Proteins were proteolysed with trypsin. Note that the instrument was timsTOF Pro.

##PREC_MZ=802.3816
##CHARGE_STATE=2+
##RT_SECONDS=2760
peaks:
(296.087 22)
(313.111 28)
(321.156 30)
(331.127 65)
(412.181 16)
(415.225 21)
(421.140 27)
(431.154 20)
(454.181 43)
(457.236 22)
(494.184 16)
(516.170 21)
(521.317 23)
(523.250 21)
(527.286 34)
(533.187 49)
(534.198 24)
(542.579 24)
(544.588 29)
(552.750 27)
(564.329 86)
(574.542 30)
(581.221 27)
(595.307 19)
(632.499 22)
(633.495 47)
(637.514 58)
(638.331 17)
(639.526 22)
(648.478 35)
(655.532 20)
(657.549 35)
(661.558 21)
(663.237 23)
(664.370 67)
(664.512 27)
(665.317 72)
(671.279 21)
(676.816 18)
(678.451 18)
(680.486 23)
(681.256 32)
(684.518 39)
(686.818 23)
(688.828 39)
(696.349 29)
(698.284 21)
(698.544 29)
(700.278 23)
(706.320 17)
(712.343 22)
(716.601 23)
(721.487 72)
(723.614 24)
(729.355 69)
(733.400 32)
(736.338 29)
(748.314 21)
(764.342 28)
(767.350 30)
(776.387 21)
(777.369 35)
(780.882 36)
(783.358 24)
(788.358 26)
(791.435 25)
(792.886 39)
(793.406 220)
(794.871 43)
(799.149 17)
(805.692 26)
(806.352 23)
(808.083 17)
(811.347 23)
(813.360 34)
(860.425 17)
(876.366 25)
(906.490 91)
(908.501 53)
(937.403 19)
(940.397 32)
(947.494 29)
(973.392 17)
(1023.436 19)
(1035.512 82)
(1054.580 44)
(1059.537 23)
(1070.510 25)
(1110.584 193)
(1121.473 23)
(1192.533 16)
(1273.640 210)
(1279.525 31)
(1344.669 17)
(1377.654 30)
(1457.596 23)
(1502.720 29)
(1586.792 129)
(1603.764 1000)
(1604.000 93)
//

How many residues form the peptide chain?
13 residues in total.

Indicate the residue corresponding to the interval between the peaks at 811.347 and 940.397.
Delta = 129.050; match: glutamate (E) (residue mass 129.043).

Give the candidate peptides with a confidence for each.
TNDYGFLETPYRK (almost certain)

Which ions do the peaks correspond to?
664.370	y5
793.406	y6
906.490	y7
527.286	y8++
1110.584	y9
1273.640	y10
1502.720	y12
331.127	b3
494.184	b4
698.284	b6
811.347	b7
940.397	b8
776.387	y6-NH3
313.111	b3-H2O
533.187	b5-H2O
681.256	b6-NH3
1023.436	b9-H2O
1121.473	b10-NH3
783.358	a7
1603.764	p

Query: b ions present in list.
b3, b4, b6, b7 and b8.

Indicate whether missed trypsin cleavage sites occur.
1, C-terminal to R12.

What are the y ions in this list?
y5, y6, y7, y8, y9, y10 and y12.